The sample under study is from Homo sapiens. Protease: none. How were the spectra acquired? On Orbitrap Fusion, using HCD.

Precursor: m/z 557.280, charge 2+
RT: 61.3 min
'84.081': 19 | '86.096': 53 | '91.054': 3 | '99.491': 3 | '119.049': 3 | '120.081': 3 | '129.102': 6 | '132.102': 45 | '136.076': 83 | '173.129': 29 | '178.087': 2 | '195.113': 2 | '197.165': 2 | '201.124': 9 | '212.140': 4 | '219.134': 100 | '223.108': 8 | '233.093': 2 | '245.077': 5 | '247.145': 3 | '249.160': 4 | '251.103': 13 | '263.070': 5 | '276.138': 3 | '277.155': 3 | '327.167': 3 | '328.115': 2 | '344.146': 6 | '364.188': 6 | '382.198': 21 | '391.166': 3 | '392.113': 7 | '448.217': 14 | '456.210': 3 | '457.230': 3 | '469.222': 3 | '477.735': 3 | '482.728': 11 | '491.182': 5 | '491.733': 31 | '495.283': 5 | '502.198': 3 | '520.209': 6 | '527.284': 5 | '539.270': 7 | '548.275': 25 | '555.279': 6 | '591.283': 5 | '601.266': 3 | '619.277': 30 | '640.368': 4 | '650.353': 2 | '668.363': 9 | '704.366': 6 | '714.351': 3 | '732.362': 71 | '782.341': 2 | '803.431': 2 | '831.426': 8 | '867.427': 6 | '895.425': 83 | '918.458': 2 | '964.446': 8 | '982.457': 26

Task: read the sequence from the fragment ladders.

Since the precursor at m/z 557.280 has charge 2+, its neutral mass is 1112.545 Da.

y-ion series, C-terminus onward, starting at 19.018 (water plus a proton):
y1 132.102: +113.084 = L/I
y2 219.134: +87.032 = S
y3 382.198: +163.064 = Y
y4 495.283: +113.085 = L/I
What remains between the final y ion and the whole peptide (MH+)? 618.27 = residues left unassigned

b fragments, read from the N-terminus, starting with one proton (1.007):
b2 276.138: +275.131 = maybe F + Q, or K + M(+15.99); order not shown
b3 391.166: +115.028 = D
b4 520.209: +129.043 = E
b5 619.277: +99.068 = V
b6 732.362: +113.085 = L/I
b7 895.425: +163.063 = Y
b8 982.457: +87.032 = S
Difference between MH+ less water and the last b ion: 113.09 = L/I

These steps get as far as <275.131>DEVLYSL, leaving the gaps open. Read L as L or I.

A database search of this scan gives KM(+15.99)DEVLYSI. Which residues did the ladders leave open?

KM(+15.99) accounts for the 275.131 gap (calc. 275.130).
The whole peptide comes to 1112.542 Da, against 1112.545 measured.

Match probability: 99%
Fragment assignments: y1 at 132.102, y2 at 219.134, y3 at 382.198, y4 at 495.283, b2 at 276.138, b3 at 391.166, b4 at 520.209, b5 at 619.277, b6 at 732.362, b7 at 895.425, b7++ at 448.217, b8 at 982.457, b8++ at 491.733, y2-H2O at 201.124, y3-H2O at 364.188, b2-CH4SO at 212.140, b3-CH4SO at 327.167, b4-CH4SO at 456.210, b4-H2O at 502.198, b5-CH4SO at 555.279, b5-H2O at 601.266, b6-CH4SO at 668.363, b6-H2O at 714.351, b7-CH4SO at 831.426, b8-CH4SO at 918.458, b8-H2O at 964.446, b8-H2O++ at 482.728, a5 at 591.283, a6 at 704.366, a7 at 867.427, prec-H2O++ at 548.275, int(YS-CO) at 223.108, int(YS-H2O) at 233.093, int(DE) at 245.077, int(LY-CO) at 249.160, int(YS) at 251.103, int(M(+15.99)D) at 263.070, int(LY) at 277.155, int(DEV) at 344.146, int(M(+15.99)DE) at 392.113, int(DEVL) at 457.230, int(M(+15.99)DEV) at 491.182, imm K-NH3 at 84.081, imm L/I at 86.096, imm Y at 136.076